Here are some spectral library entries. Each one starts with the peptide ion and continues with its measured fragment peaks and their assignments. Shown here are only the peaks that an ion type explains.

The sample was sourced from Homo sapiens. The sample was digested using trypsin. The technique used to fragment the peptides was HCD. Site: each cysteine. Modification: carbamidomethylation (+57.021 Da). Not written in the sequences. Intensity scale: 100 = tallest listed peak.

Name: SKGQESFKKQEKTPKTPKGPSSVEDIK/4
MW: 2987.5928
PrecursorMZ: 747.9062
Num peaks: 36
129.102 87 y1-18
130.086 9 y1-17
147.113 28 y1
198.124 5 b2-18
216.134 25 b2
226.155 8 internal PK
242.186 6 y2-18
260.197 100 y2
375.224 4 y3
510.778 5 b9^2
578.815 12 y11^2
639.328 5 b11^2
686.716 19 b18^3
694.124 8 y25^4
694.375 10 b12-18^2
699.723 5 y19^3
703.376 10 b12^2
705.726 8 b19^3
741.913 8 y14^2
743.404 28 parent-18^4
743.653 52 parent-17^4
743.904 47 parent-17^4 isotope
753.899 8 b13^2
792.437 6 y15^2
820.455 8 y22^3
856.482 5 y16^2
863.469 6 y23^3
866.474 5 b15^2
874.452 5 y8
910.475 81 b25^3
916.997 6 b16^2
917.500 7 b16^2 isotope
925.163 42 y25^3
931.474 16 y9
948.170 11 b26^3
1156.622 5 y11
Match probability: 99%

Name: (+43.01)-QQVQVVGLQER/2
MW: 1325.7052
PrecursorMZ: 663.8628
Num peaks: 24
144.077 7 a1
172.071 34 b1
175.119 18 y1
200.139 6 internal QV-28
228.134 15 internal QV
283.104 27 b2-17
300.130 52 b2
356.191 10 internal QVQ
382.171 13 b3-17
399.198 25 b3
414.212 6 y3-18
432.220 15 y3
527.256 10 b4
545.305 10 y4
602.326 77 y5
609.298 7 b5-17
626.324 15 b5
701.393 86 y6
800.465 48 y7
911.498 16 y8-17
928.521 100 y8
1027.589 42 y9
1138.624 6 y10-17
1155.644 22 y10
Match probability: 99%

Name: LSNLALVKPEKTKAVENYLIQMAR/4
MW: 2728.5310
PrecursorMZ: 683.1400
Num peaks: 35
136.076 27 immonium Y
173.128 32 a2
175.119 8 y1
185.129 7 internal LA
200.139 10 internal KA
201.124 24 b2
202.083 11 internal SN
228.134 19 internal NL
228.171 8 internal VK
258.145 6 internal EK
297.156 9 b3-18
298.214 6 internal LAL
299.172 6 internal NLA
309.674 10 y5^2
315.166 36 b3
377.198 28 y3
386.204 10 internal SNLA
400.256 11 internal TKAV
412.256 8 internal NLAL
499.287 7 b5
505.255 77 y4
612.372 6 b6
618.339 100 y5
673.709 11 y17^3
731.425 44 y6
768.103 60 y20^3
843.812 36 y22^3
872.822 29 y23^3
946.009 53 y16^2
1000.065 26 b18^2
1008.528 19 y8
1010.050 11 y17^2
1056.603 19 b19^2
1116.127 7 y19^2
1137.575 19 y9
Match probability: 99%